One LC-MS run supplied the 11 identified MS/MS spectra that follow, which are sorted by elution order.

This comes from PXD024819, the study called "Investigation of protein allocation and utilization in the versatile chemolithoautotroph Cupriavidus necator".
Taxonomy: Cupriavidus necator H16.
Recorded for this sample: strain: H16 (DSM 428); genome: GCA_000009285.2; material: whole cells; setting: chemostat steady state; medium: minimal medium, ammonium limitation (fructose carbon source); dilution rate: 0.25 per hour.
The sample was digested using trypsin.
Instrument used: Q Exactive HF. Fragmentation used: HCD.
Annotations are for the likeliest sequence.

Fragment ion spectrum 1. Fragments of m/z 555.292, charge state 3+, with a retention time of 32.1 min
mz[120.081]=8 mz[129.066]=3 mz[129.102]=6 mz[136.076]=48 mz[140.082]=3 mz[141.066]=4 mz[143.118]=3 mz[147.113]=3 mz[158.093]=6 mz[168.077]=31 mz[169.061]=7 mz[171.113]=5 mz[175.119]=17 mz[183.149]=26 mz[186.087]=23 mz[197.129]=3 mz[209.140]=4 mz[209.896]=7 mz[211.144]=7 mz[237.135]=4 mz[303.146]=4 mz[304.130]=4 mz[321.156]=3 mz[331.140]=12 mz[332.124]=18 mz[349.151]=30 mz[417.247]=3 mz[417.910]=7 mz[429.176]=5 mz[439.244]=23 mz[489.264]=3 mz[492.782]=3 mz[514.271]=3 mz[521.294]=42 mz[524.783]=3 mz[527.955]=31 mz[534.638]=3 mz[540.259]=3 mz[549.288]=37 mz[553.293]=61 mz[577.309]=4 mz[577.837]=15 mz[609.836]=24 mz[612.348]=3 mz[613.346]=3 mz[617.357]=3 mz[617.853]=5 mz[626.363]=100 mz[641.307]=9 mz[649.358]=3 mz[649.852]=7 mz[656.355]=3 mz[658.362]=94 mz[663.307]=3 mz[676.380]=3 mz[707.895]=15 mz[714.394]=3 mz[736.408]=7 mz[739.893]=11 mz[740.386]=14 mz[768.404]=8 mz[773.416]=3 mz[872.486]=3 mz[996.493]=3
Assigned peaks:
- y1, 175.119
- y8++, 489.264
- y9++, 524.783
- y10++, 553.293
- y11++, 609.836
- y12++, 658.362
- y12+++, 439.244
- y13++, 739.893
- y14++, 768.404
- b2, 186.087
- b3, 349.151
- y5-NH3, 613.346
- y6-NH3, 714.394
- y9-CH4SO++, 492.782
- y10-CH4SO++, 521.294
- y11-CH4SO++, 577.837
- y12-CH4SO++, 626.363
- y12-H2O++, 649.358
- y12-NH3++, 649.852
- y13-CH4SO++, 707.895
- y14-CH4SO++, 736.408
- b2-H2O, 168.077
- b2-NH3, 169.061
- b3-H2O, 331.140
- b3-NH3, 332.124
- b4-NH3, 429.176
- a2, 158.093
- a3, 321.156
- precursor-H2O+++, 549.288
- int. GA, 129.066
- int. IG-CO, 143.118
- int. IG, 171.113
- int. PI-CO, 183.149
- int. PI, 211.144
- Y immonium, 136.076
Peptide: QGYPIGAM[Oxidation]VTLRGER
How sure: 99%
Chemical formula: C71H118N22O22S

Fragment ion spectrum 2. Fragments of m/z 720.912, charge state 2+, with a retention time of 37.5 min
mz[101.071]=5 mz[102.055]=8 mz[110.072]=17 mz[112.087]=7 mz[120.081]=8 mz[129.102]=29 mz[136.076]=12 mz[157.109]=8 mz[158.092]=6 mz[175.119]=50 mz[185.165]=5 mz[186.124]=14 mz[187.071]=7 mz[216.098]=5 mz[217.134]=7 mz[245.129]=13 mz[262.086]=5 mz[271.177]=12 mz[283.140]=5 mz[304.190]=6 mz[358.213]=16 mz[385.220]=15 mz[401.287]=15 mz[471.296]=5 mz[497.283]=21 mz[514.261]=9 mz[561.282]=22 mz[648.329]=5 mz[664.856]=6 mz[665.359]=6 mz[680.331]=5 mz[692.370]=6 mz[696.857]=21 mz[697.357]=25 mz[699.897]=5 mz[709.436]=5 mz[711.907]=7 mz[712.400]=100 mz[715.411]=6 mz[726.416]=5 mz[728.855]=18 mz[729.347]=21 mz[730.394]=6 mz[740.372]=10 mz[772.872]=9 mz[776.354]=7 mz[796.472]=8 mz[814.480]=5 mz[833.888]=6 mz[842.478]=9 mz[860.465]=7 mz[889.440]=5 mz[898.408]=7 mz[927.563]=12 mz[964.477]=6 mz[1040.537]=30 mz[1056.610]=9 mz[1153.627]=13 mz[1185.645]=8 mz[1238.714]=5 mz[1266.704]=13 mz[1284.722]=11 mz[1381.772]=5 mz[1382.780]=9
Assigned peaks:
- y1, 175.119
- y3, 401.287
- y6, 715.411
- y6++, 358.213
- y7, 814.480
- y8, 927.563
- y9, 1056.610
- y10, 1185.645
- y11, 1284.722
- b3, 385.220
- b4, 514.261
- b6, 726.416
- b9, 1040.537
- b10, 1153.627
- b11, 1266.704
- y1-H2O, 157.109
- y1-NH3, 158.092
- y2-NH3, 271.177
- y7-H2O, 796.472
- a11, 1238.714
- precursor-H2O++, 711.907
- precursor-NH3++, 712.400
- E immonium, 102.055
- R-NH3 immonium, 112.087
Peptide: RVEEIVNAEILR
How sure: 99%
Chemical formula: C62H109N19O20

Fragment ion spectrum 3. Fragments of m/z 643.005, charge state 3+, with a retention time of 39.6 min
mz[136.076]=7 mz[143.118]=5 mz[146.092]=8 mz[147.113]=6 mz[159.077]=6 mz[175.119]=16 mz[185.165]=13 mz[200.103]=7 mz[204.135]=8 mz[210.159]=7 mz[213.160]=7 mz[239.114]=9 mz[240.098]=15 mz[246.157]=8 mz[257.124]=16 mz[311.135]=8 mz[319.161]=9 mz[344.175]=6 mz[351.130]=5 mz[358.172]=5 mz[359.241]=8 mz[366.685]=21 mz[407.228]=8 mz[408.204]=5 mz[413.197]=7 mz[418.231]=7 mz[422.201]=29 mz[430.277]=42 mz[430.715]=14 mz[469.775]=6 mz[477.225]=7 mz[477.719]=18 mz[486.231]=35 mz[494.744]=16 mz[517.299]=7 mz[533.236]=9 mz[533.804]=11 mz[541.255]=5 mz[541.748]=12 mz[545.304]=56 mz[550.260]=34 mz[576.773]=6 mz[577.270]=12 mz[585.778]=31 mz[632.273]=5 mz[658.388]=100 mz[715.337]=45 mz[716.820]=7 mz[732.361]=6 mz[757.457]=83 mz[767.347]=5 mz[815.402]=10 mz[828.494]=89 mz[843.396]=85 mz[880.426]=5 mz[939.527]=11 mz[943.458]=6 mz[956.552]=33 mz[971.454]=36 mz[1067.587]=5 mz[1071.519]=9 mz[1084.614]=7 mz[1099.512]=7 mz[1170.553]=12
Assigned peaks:
- y1, 175.119
- y2, 246.157
- y3, 359.241
- y4, 430.277
- y5, 545.304
- y6, 658.388
- y7, 757.457
- y8, 828.494
- y9, 956.552
- y10, 1084.614
- b2, 159.077
- b7, 715.337
- b7++, 358.172
- b8, 843.396
- b8++, 422.201
- b9, 971.454
- b9++, 486.231
- b10, 1099.512
- b10++, 550.260
- b11, 1170.553
- b11++, 585.778
- y9-NH3, 939.527
- y9-H2O++, 469.775
- y10-NH3, 1067.587
- y10-H2O++, 533.804
- b8-H2O++, 413.197
- b9-H2O++, 477.225
- b9-NH3++, 477.719
- b10-H2O++, 541.255
- b10-NH3++, 541.748
- b11-H2O++, 576.773
- b11-NH3++, 577.270
- a8, 815.402
- a9, 943.458
- a10, 1071.519
- int. VL-CO, 185.165
- int. AQ, 200.103
- int. VL, 213.160
- int. QQ, 257.124
Peptide: TGVRDDAQQQAVLDALAR
How sure: 99%
Chemical formula: C79H135N27O29

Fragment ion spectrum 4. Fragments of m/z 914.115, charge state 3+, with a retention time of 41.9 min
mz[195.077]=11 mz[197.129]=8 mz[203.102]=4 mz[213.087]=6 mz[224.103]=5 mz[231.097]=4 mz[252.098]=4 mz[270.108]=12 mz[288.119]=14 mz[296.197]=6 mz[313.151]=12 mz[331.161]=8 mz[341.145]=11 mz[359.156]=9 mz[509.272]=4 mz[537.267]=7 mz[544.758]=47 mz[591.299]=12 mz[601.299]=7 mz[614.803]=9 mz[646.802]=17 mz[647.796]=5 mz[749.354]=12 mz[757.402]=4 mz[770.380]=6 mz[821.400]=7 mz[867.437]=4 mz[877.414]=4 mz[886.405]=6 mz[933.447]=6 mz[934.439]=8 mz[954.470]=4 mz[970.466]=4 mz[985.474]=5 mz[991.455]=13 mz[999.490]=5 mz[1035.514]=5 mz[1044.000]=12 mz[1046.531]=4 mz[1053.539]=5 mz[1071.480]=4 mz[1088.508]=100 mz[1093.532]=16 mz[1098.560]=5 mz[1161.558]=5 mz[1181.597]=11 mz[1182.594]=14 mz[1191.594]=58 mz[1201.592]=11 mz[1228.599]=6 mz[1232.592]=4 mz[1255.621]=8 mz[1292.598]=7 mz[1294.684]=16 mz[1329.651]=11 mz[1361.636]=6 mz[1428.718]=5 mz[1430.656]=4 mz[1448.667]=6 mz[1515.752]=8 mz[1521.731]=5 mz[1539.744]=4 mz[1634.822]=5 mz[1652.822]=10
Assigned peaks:
- y8, 749.354
- y9, 877.414
- y10, 934.439
- y11, 991.455
- y12++, 544.758
- y13, 1201.592
- y13++, 601.299
- y14, 1329.651
- y15, 1428.718
- y16, 1515.752
- y20++, 970.466
- y21++, 1044.000
- y22++, 1093.532
- y24++, 1191.594
- y26++, 1255.621
- b2, 231.097
- b3, 288.119
- b4, 359.156
- b15, 1539.744
- b15++, 770.380
- b16, 1652.822
- y12-NH3, 1071.480
- y24-H2O++, 1182.594
- b2-H2O, 213.087
- b3-H2O, 270.108
- b4-H2O, 341.145
- b6-H2O, 537.267
- b15-H2O, 1521.731
- b16-H2O, 1634.822
- a2, 203.102
- a4, 331.161
- int. PV, 197.129
- int. PVV, 296.197
Peptide: ETGAPVVFDATHSVQLPGGQGTSSGGQR
How sure: 99%
Chemical formula: C115H182N36O42

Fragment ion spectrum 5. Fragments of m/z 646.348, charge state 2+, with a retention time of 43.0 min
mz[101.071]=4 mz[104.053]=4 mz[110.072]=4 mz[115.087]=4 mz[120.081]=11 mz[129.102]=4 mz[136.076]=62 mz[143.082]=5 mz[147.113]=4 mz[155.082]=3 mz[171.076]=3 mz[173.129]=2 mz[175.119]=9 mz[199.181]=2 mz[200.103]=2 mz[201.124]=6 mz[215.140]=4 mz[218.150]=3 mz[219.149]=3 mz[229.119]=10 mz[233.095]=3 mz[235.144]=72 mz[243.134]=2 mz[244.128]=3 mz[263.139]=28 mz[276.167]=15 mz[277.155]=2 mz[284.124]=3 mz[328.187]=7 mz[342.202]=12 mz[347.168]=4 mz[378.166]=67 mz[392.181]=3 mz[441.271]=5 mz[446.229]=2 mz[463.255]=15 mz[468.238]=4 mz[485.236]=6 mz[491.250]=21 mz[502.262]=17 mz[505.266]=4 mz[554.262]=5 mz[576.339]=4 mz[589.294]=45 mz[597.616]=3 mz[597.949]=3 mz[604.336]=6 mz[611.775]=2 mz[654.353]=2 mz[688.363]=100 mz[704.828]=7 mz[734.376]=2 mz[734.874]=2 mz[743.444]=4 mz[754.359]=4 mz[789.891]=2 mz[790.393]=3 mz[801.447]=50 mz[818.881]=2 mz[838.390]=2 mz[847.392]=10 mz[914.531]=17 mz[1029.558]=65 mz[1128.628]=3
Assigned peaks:
- y1, 175.119
- y2, 276.167
- y4, 502.262
- y5, 589.294
- y6, 688.363
- y7, 801.447
- y8, 914.531
- y9, 1029.558
- y10, 1128.628
- b2, 263.139
- b3, 378.166
- b4, 491.250
- b5, 604.336
- y4-NH3, 485.236
- a2, 235.144
- a4, 463.255
- a5, 576.339
- int. DL-CO, 201.124
- int. DL, 229.119
- int. VDL, 328.187
- int. DLI, 342.202
- int. VDLI, 441.271
- Y immonium, 136.076
Peptide: YVDLIVSPETR
How sure: 99%
Chemical formula: C58H94N14O19

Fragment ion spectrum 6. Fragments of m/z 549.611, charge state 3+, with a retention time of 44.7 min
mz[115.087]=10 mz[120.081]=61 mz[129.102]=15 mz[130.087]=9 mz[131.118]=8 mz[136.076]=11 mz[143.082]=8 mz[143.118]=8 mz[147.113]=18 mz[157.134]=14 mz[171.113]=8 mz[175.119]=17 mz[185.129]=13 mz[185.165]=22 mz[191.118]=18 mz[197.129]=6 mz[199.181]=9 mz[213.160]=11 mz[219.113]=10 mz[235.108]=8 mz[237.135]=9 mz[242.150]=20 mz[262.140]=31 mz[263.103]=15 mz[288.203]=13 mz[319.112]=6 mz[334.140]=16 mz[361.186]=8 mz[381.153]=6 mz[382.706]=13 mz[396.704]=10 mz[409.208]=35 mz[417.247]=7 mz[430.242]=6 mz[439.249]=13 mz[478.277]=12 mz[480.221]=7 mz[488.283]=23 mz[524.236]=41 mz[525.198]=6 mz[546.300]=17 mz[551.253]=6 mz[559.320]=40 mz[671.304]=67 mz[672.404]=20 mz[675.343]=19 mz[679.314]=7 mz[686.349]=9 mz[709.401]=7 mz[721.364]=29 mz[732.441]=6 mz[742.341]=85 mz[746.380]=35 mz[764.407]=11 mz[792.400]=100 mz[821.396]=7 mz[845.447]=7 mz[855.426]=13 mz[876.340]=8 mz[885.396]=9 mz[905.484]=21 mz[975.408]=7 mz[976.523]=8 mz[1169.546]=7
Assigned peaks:
- y1, 147.113
- y2, 262.140
- y3, 409.208
- y4, 524.236
- y5, 671.304
- y6, 742.341
- y7, 855.426
- y11, 1169.546
- b2, 242.150
- b4, 478.277
- b7, 721.364
- b7++, 361.186
- b8, 792.400
- b8++, 396.704
- b9, 905.484
- b10, 976.523
- y1-H2O, 129.102
- y1-NH3, 130.087
- a8, 764.407
- int. AL-CO, 157.134
- int. AL, 185.129
- int. AF-CO, 191.118
- int. AF, 219.113
- int. FD-CO, 235.108
- int. VH, 237.135
- int. FD, 263.103
- int. AFD, 334.140
- int. HAGD, 381.153
- int. FDFD, 525.198
- F immonium, 120.081
Peptide: LQVHAGDALAFDFDK
How sure: 99%
Chemical formula: C75H111N19O23

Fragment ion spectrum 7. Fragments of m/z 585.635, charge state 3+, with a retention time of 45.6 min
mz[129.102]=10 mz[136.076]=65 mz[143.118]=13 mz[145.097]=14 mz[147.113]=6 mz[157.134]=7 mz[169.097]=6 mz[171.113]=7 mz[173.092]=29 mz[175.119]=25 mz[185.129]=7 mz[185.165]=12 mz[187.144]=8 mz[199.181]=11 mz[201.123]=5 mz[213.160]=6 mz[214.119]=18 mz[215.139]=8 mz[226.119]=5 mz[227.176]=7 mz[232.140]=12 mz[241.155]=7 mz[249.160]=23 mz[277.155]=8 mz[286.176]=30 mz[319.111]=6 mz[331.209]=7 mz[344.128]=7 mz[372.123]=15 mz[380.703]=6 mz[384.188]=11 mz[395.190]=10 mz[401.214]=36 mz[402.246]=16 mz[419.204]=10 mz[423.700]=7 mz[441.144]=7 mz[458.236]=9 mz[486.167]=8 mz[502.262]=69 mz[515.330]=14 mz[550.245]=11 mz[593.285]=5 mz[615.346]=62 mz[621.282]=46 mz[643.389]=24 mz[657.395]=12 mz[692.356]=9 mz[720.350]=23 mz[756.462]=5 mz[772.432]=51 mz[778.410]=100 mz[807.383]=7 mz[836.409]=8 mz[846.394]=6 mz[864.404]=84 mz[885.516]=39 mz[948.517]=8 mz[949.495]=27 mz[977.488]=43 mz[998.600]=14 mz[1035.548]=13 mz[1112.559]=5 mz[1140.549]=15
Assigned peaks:
- y1, 175.119
- y3, 401.214
- y4, 502.262
- y5, 615.346
- y6, 778.410
- y8, 948.517
- y9, 1035.548
- b3, 419.204
- b4, 550.245
- b5, 621.282
- b6, 720.350
- b7, 807.383
- b8, 864.404
- b9, 977.488
- b10, 1140.549
- y3-NH3, 384.188
- y6-H2O++, 380.703
- b7-H2O++, 395.190
- b8-H2O, 846.394
- b8-H2O++, 423.700
- a5, 593.285
- a6, 692.356
- a8, 836.409
- a9, 949.495
- a10, 1112.559
- int. AV-CO, 143.118
- int. AV, 171.113
- int. IT-CO, 187.144
- int. IT, 215.139
- int. IY-CO, 249.160
- int. IY, 277.155
- Y immonium, 136.076
Peptide: RFDMAVSGIYITPER
How sure: 99%
Chemical formula: C78H123N21O23S

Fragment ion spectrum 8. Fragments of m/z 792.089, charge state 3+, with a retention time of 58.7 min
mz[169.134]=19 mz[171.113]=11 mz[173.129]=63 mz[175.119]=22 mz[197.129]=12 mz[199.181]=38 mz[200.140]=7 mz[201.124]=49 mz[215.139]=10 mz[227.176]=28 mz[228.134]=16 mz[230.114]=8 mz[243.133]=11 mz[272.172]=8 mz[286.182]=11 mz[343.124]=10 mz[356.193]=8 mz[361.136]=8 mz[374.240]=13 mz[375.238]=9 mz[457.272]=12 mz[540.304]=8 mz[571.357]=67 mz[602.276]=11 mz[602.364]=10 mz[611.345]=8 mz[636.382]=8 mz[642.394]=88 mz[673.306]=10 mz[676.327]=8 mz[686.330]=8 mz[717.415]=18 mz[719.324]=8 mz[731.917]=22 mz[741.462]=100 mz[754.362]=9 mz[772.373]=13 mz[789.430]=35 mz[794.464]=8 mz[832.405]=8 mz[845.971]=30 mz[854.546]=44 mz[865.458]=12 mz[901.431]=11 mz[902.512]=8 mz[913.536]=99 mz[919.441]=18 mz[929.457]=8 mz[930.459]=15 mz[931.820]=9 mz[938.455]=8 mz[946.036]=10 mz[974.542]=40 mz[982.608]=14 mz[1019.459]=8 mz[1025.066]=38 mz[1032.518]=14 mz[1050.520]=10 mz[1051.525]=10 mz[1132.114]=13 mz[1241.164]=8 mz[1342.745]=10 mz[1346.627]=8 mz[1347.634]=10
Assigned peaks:
- y1, 175.119
- y3, 375.238
- y5, 571.357
- y5++, 286.182
- y6, 642.394
- y7, 741.462
- y8, 854.546
- y9, 982.608
- y13, 1342.745
- b2, 201.124
- b6, 673.306
- b7, 772.373
- b8, 919.441
- b9, 1032.518
- b7-H2O, 754.362
- b8-H2O, 901.431
- a2, 173.129
- int. PV-CO, 169.134
- int. IG, 171.113
- int. PV, 197.129
- int. IE-CO, 215.139
- int. TQ, 230.114
- int. IE, 243.133
- int. GSDT, 361.136
Peptide: TVIEDDVFIGSDTQLVAPVTVR
How sure: 99%
Chemical formula: C105H172N26O36

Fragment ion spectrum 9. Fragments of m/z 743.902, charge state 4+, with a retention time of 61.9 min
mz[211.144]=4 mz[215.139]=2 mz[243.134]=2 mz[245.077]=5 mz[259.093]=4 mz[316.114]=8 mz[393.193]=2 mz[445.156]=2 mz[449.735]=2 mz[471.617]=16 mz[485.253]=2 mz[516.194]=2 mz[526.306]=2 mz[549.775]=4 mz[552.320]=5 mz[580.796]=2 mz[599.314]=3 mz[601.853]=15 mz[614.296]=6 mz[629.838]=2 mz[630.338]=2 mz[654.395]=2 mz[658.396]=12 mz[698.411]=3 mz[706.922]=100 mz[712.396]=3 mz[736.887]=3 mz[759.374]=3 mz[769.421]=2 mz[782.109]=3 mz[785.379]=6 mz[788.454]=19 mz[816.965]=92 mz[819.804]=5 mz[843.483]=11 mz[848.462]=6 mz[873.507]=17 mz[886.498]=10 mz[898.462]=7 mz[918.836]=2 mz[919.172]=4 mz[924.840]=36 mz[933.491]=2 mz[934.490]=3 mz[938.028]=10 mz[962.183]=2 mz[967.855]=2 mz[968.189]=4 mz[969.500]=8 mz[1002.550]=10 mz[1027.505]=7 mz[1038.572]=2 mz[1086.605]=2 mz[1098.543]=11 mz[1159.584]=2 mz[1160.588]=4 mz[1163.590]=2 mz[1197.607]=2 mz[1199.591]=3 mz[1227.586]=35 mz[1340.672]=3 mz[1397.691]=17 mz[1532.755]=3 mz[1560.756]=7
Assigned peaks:
- y8, 848.462
- y10++, 552.320
- y11++, 601.853
- y12++, 658.396
- y13++, 706.922
- y13+++, 471.617
- y14++, 788.454
- y15++, 816.965
- y16++, 873.507
- y17++, 938.028
- y18++, 1002.550
- y21+++, 782.109
- y22+++, 819.804
- y23+++, 843.483
- y24+++, 886.498
- y25+++, 924.840
- y26+++, 967.855
- b3, 316.114
- b4, 445.156
- b5, 516.194
- b7, 785.379
- b7++, 393.193
- b8, 898.462
- b8++, 449.735
- b9, 969.500
- b9++, 485.253
- b10, 1098.543
- b10++, 549.775
- b11, 1227.586
- b11++, 614.296
- b12, 1340.672
- b13, 1397.691
- b14, 1560.756
- b26+++, 933.491
- y10-NH3, 1086.605
- y13-NH3++, 698.411
- a11, 1199.591
- a14, 1532.755
- int. PL, 211.144
- int. EI-CO, 215.139
- int. EI, 243.134
- int. ED, 245.077
- int. EE, 259.093
- y26+++ iso1, 968.189
Peptide: AEDEALRLAEEIGYPLVVRPSYVLGGR
How sure: 99%
Chemical formula: C133H214N36O41

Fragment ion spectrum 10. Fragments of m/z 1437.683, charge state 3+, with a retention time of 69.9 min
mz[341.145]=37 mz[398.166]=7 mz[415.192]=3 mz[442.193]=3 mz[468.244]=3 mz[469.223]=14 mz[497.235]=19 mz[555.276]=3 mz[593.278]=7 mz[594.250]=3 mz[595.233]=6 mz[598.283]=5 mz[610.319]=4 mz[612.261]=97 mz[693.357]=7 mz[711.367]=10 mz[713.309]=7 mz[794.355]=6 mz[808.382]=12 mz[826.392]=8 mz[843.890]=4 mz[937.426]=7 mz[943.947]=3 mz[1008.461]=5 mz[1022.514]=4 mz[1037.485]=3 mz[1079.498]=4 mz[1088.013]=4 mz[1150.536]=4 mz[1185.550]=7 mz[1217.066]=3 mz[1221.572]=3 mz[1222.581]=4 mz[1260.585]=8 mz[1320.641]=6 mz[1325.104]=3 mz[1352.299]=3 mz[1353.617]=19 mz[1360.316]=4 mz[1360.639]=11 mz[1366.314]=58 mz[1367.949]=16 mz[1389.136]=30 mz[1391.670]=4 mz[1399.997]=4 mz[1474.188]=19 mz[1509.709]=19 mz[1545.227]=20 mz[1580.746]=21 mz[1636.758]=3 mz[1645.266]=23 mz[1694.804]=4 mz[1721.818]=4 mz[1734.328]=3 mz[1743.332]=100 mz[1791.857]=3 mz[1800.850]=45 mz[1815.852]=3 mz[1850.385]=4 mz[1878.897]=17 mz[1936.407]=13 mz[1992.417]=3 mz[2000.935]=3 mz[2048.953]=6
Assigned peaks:
- y3, 469.223
- y9, 1185.550
- y9++, 593.278
- y12++, 794.355
- y13++, 843.890
- y15++, 943.947
- y20++, 1217.066
- y21++, 1260.585
- y22++, 1325.104
- y23++, 1353.617
- y24++, 1389.136
- y26++, 1474.188
- y27++, 1509.709
- y28++, 1545.227
- y29++, 1580.746
- y30++, 1645.266
- y31++, 1694.804
- y32++, 1743.332
- y33++, 1800.850
- y34++, 1850.385
- y36++, 1936.407
- y38++, 2048.953
- b5, 555.276
- b7, 711.367
- b8, 826.392
- b10, 1022.514
- b20, 1878.897
- y30-NH3++, 1636.758
- y32-H2O++, 1734.328
- b7-H2O, 693.357
- b8-H2O, 808.382
- int. PQD, 341.145
- int. PQDG, 398.166
- int. TPQD, 442.193
- int. PVEAA, 468.244
- int. PQDGV, 497.235
- int. PQDGVD, 612.261
Peptide: ITPQDGVDPVEAAAAVAGESSTATWTVVWTDRLTAC[Carbamidomethyl]DMYR
How sure: 99%
Chemical formula: C186H288N50O64S2

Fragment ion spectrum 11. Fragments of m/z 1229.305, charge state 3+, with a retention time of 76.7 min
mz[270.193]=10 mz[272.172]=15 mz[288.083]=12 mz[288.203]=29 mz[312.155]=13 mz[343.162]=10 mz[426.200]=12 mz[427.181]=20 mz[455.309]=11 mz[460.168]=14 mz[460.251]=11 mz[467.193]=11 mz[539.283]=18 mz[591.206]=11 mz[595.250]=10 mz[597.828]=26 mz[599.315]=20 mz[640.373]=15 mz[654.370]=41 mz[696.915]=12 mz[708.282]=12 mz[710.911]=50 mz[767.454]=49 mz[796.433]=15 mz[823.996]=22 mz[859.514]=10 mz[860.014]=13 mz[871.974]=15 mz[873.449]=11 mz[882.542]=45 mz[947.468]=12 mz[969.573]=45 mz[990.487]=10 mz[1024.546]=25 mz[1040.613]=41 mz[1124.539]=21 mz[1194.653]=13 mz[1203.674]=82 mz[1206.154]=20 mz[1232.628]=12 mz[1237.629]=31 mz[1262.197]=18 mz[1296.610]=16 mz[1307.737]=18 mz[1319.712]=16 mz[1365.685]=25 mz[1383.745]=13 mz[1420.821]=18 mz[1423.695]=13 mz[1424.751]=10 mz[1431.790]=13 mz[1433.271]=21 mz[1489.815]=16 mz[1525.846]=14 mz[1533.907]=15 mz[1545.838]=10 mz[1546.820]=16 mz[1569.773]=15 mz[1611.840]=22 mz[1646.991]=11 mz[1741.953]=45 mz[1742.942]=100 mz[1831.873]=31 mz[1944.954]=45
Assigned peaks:
- y2, 288.203
- y4, 460.251
- y8, 882.542
- y9, 969.573
- y10, 1040.613
- y11, 1203.674
- y14, 1545.838
- y16, 1741.953
- b10, 1124.539
- b11, 1237.629
- b12, 1365.685
- b14, 1569.773
- b16, 1831.873
- b17, 1944.954
- y2-H2O, 270.193
- int. PVD, 312.155
- int. DNI, 343.162
- int. PVDN, 426.200
- int. GFFD, 467.193
- int. PVDNI, 539.283
Peptide: VLTMDLHADQIQGFFDIPVDNIYASPVLLGDLR
How sure: 90%
Chemical formula: C168H261N41O50S